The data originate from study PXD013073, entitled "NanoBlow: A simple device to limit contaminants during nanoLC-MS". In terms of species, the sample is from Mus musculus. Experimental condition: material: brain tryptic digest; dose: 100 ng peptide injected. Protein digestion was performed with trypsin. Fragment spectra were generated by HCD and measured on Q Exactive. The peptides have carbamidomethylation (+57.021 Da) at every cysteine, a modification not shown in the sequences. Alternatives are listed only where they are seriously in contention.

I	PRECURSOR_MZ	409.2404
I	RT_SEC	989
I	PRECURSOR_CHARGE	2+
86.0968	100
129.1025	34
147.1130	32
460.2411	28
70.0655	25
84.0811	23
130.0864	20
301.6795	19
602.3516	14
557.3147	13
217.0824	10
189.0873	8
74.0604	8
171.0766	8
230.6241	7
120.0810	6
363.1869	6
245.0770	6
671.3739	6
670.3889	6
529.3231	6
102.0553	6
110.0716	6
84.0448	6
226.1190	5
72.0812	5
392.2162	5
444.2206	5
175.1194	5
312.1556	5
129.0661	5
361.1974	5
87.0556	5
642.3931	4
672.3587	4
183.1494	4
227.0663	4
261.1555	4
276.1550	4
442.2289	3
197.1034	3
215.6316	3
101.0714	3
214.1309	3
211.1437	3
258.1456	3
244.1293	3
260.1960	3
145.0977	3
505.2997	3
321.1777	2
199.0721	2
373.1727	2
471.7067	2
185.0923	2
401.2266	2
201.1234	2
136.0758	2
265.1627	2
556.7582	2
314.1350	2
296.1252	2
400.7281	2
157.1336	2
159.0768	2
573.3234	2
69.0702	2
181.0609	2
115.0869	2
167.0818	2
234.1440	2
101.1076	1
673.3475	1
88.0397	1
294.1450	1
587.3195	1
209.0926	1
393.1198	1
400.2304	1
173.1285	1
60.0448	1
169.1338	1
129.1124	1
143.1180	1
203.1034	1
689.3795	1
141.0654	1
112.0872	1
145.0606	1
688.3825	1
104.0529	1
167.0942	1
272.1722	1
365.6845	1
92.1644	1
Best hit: GRFPVNK, probability 80%; anything else, probability 20%
Measured neutral mass: 816.466 Da
Peak annotations: 70.0655 (immonium P), 72.0812 (immonium V), 84.0811 (immonium K-17), 87.0556 (immonium N), 101.1076 (immonium K), 112.0872 (immonium R-17), 120.0810 (immonium F), 129.1025 (y1-18), 129.1124 (immonium R), 130.0864 (y1-17), 147.1130 (y1), 197.1034 (b2-17), 214.1309 (b2), 244.1293 (y2-17), 261.1555 (y2), 361.1974 (b3), 400.2304 (precursor-18^2+), 400.7281 (precursor-17^2+), 401.2266 (internal RFP), 529.3231 (a5), 557.3147 (b5), 587.3195 (y5-17), 671.3739 (b6)
Apparently also in the isolation window: TDPLASSK/2 at m/z 409.72, with 217.0824 (b2), 234.1440 (y2), 314.1350 (b3), 321.1777 (y3), 392.2162 (y4), 505.2997 (y5), 602.3516 (y6)